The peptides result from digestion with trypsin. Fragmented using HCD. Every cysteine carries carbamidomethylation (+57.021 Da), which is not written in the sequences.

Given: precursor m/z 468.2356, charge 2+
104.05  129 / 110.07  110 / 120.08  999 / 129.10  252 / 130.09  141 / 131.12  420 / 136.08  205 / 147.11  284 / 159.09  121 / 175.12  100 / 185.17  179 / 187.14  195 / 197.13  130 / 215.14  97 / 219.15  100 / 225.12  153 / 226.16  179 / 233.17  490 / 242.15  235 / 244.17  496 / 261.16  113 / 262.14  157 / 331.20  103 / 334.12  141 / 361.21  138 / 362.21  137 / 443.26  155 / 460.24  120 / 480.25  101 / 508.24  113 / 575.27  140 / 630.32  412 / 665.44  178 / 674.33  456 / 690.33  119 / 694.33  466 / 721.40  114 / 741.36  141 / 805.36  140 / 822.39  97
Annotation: y1 (147.11) | y2 (262.14) | y3 (361.21) | y4 (508.24) | y5 (694.33) | y6 (822.39) | b2 (242.15) | b4 (575.27) | b5 (674.33) | y1-H2O (129.10) | y1-NH3 (130.09) | y5-CH4SO (630.32) | y6-NH3 (805.36) | b2-NH3 (225.12) | Imm-M (104.05) | Imm-W (159.09)
Shortlist:
  LQWM[Oxidation]VDK 0.99
Mods: oxidation on M4
Precursor mass error: -1.7 ppm
Intensity explained: 40%
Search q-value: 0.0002
Observed mass: 934.457 Da
Residues the ladder does not order: none